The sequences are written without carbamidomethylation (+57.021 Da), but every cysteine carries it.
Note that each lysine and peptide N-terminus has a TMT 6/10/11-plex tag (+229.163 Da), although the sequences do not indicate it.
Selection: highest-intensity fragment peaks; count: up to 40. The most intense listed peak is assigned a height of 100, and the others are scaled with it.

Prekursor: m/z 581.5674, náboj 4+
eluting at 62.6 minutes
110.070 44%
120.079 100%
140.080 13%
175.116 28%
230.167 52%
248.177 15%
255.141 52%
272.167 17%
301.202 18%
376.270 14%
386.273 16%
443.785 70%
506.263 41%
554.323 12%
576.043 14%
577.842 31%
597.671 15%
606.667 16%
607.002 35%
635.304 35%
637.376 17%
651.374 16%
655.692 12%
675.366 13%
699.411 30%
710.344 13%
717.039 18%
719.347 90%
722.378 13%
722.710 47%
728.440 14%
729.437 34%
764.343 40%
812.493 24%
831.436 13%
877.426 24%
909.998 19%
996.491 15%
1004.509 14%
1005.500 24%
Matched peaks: {"175.116": "y1", "272.167": "y2", "506.263": "y4", "635.304": "y5", "764.343": "y6", "877.426": "y7", "719.347": "y11++", "301.202": "b1", "386.273": "b3++", "443.785": "b4++", "606.667": "b11+++", "655.692": "b12+++", "255.141": "y2-NH3", "710.344": "y11-H2O++", "577.842": "b6-NH3++", "651.374": "b7-NH3++", "120.079": "imm F", "230.167": "intact tag"}
Assignment: ALKDERFQLEEFSPR (prob. 99%)
Formula: C99[13C]8H169N25[15N]2O30 | Calculated mass: 2322.2738 Da | Precursor error: -14.3 ppm | Intensity explained: 60% | Precursor neutral mass: 2322.240 Da

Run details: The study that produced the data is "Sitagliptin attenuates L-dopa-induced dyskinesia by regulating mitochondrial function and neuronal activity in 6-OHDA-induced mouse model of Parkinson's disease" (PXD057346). The sample is from Mus musculus. Sample conditions: run type: fraction series; material: striatum; mixed conditions: vehicle + L-dopa and sitagliptin + L-dopa; fraction: fraction 05. Cleavage enzyme: trypsin. For these measurements the instrument was Orbitrap Exploris 240 and fragmentation was done by HCD.